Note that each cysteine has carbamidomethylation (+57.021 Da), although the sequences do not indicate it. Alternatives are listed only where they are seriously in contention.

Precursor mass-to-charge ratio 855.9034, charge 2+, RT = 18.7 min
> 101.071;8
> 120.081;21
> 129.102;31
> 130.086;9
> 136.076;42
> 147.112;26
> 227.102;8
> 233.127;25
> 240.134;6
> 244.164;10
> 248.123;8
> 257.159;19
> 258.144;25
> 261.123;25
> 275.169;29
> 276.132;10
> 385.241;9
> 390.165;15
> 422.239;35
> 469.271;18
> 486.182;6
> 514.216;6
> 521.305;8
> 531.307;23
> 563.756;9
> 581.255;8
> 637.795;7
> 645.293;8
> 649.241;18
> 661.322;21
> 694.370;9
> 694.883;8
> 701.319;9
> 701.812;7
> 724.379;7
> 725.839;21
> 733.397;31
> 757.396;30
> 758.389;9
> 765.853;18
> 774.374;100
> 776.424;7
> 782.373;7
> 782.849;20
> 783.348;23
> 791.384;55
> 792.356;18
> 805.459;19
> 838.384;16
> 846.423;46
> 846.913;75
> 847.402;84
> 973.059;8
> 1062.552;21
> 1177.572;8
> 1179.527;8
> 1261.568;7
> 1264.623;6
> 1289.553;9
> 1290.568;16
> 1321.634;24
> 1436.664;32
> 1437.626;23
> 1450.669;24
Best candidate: YPEGSDQERQVFQK (confidence 99%)
Elemental formula: C74H111N21O26 | Calculated mass: 1709.8009 Da | Error: -5.1 ppm | Matched intensity: 68% | Species: Homo sapiens
Ion assignments:
147.112: y1 +K
275.169: y2 +Q
422.239: y3 +F
521.305: y4 +V
805.459: y6 +RQ
1062.552: y8 +QE
1177.572: y9 +D
1264.623: y10 +S
1321.634: y11 +G
661.322: y11++
1450.669: y12 +E
725.839: y12++
774.374: y13++ +P
261.123: b2 +YP
390.165: b3 +E
649.241: b6 +GSD
1289.553: b11
645.293: b11++
1436.664: b12 +F
782.849: b13++ +Q
129.102: y1-H2O
130.086: y1-NH3
257.159: y2-H2O
258.144: y2-NH3
765.853: y13-NH3++
233.127: a2
1261.568: a11
846.913: parent-H2O++
847.402: parent-NH3++
227.102: internal-PE
276.132: internal-FQ
486.182: internal-PEGSD
101.071: imm(Q)
120.081: imm(F)
136.076: imm(Y)
783.348: b13++ 13C

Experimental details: Sample source (organism): Homo sapiens. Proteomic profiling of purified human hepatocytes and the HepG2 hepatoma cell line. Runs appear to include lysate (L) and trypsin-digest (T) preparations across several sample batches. Sample details: method: Q Exactive, LC-MS/MS. Proteolysis: trypsin. The fragmentation method was HCD.